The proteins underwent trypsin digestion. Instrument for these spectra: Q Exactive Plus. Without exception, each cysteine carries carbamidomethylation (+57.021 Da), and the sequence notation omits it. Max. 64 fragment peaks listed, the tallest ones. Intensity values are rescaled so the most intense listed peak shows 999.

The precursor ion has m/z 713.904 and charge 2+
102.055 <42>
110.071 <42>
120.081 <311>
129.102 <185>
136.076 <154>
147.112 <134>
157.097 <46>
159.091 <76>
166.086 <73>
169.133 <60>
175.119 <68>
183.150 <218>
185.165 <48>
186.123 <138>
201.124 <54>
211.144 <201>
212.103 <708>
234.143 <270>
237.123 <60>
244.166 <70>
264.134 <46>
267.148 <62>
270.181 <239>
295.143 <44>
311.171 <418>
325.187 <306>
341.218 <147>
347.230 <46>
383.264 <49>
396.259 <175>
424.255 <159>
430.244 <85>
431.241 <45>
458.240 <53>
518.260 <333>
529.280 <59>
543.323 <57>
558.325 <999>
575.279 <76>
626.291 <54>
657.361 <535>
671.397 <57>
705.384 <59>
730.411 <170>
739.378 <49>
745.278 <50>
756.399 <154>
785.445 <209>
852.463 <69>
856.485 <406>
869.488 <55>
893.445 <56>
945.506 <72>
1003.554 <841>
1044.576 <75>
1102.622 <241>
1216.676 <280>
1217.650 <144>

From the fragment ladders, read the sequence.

The precursor ion (m/z 713.904, charge 2+) has a neutral mass of 1425.793 Da.

Reading from the C-terminal end, the y series starts at water plus a proton (19.018):
y1 147.112: +128.094 = K
y2 234.143: +87.031 = S
y3 347.230: +113.087 = L/I
y5 558.325: +211.095 = tentatively N + P, order unknown
y6 671.397: +113.072 = L/I
y7 785.445: +114.048 = N
y8 856.485: +71.040 = A
y9 1003.554: +147.069 = F
y10 1102.622: +99.068 = V
y11 1216.676: +114.054 = N
The gap from the last y ion to the whole peptide (MH+) is 210.12, which corresponds to tentatively L/I + P, order unknown

b series, read from the N-terminus, beginning at a proton (1.007):
b2 211.144: +210.137 = tentatively L/I + P, order unknown
b3 325.187: +114.043 = N
b4 424.255: +99.068 = V
b ion 756.399: +332.144 = a gap of unknown composition
b ion 869.488: +113.089 = L/I

Together the steps give (210.137 Da)NVFANL(211.095 Da)LSK, with each open stretch written as its mass. Leu and Ile weigh the same, so both are written L.

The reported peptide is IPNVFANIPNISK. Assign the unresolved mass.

Gap 210.137 -> IP (210.137)
Gap 211.095 -> PN (211.096)
The peptide's calculated mass is 1425.798 Da.

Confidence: very high, 99%
Matched peaks:
120.081	immonium F
129.102	y1-H2O
147.112	y1
183.150	a2
201.124	internal IS
211.144	b2
212.103	internal PN
234.143	y2
311.171	internal PNV
325.187	b3
347.230	y3
396.259	a4
424.255	b4
458.240	internal PNVF
558.325	y5
657.361	y12++
671.397	y6
705.384	prec-NH3++
739.378	b7-NH3
756.399	b7
785.445	y7
852.463	b8-NH3
856.485	y8
869.488	b8
1003.554	y9
1102.622	y10
1216.676	y11